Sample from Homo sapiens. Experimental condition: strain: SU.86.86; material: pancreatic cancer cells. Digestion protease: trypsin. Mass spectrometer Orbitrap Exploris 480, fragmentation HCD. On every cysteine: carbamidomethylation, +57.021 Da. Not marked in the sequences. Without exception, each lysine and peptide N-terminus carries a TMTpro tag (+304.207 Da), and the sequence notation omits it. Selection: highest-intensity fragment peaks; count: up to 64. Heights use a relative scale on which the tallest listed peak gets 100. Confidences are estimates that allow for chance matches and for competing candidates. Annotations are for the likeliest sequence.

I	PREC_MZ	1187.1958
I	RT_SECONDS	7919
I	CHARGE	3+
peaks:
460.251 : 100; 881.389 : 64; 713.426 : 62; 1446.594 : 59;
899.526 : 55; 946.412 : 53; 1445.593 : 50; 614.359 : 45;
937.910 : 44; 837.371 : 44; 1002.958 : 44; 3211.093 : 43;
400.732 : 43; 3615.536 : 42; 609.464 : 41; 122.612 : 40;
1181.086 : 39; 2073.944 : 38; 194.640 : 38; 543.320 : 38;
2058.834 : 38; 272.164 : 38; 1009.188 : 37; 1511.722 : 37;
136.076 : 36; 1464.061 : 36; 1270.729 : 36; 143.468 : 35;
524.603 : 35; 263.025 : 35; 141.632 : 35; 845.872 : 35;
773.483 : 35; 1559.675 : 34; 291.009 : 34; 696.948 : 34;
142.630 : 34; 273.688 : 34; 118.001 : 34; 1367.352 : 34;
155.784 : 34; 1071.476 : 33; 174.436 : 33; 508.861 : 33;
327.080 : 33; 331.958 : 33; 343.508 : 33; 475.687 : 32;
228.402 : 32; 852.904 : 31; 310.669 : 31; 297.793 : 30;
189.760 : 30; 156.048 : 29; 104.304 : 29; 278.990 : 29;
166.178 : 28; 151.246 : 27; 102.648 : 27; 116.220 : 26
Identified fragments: [(136.08, "Y immonium"), (272.16, "b(2)++"), (400.73, "b(5)++"), (460.25, "y(4)+"), (543.32, "b(2)+"), (614.36, "b(3)+"), (713.43, "b(4)+"), (899.53, "b(6)+"), (1071.48, "y(9)+")]
Peptide call: THAVSVSETDDY(+79.97)AEIIDEEDTYTMPSTR [80%]
Precursor neutral mass: 3558.566 Da